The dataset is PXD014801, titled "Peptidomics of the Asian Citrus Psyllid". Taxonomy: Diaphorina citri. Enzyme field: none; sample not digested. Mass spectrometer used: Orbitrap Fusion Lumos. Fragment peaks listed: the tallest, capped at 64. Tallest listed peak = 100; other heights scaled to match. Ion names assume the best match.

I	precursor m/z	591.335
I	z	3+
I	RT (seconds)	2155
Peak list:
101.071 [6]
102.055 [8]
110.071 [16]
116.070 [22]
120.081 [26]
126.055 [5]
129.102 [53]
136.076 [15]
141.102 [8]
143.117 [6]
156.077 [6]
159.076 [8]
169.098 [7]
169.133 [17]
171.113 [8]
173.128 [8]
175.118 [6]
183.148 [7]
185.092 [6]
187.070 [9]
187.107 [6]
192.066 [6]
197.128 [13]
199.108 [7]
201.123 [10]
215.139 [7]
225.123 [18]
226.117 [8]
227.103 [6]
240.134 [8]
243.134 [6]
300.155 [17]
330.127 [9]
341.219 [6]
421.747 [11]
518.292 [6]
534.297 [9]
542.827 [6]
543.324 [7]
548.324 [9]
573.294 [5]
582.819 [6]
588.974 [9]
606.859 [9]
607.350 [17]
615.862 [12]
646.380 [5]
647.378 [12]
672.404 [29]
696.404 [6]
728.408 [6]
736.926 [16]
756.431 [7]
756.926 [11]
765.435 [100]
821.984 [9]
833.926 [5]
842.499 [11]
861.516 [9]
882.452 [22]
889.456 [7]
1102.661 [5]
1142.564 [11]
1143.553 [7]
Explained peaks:
| m/z | ion |
|---|---|
| 101.071 | Q immonium |
| 102.055 | a1 |
| 143.117 | LG-CO internal |
| 159.076 | GE-CO internal |
| 171.113 | LG internal |
| 173.128 | LS-CO internal |
| 175.118 | y1 |
| 187.070 | GE internal |
| 201.123 | LS internal |
| 215.139 | a2 |
| 225.123 | b2-H2O |
| 243.134 | b2 |
| 300.155 | b3 |
| 518.292 | y4 |
| 542.827 | y9-H2O²⁺ |
| 543.324 | y9-NH3²⁺ |
| 548.324 | y14³⁺ |
| 606.859 | y10-H2O²⁺ |
| 607.350 | y10-NH3²⁺ |
| 615.862 | y10²⁺ |
| 672.404 | y11²⁺ |
| 728.408 | y12-NH3²⁺ |
| 736.926 | y12²⁺ |
| 756.431 | y13-H2O²⁺ |
| 756.926 | y13-NH3²⁺ |
| 765.435 | y13²⁺ |
| 821.984 | y14²⁺ |
| 861.516 | y7 |
| 1102.661 | y9 |
First choice: [Acetyl]-SLGEIQQLSKKETIR (0.99)
Elemental formula: C76H134N22O26 | Calculated mass: 1770.9840 Da | Cleavages seen: 9 of 14 | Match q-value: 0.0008 | Protein match: Alanine--glyoxylate aminotransferase 2-like (LOC113470722, A0A3Q0J9L0) | Measured neutral mass: 1770.983 Da | Stretches of unproven order: Q7-L8, S9-K11, E12-I14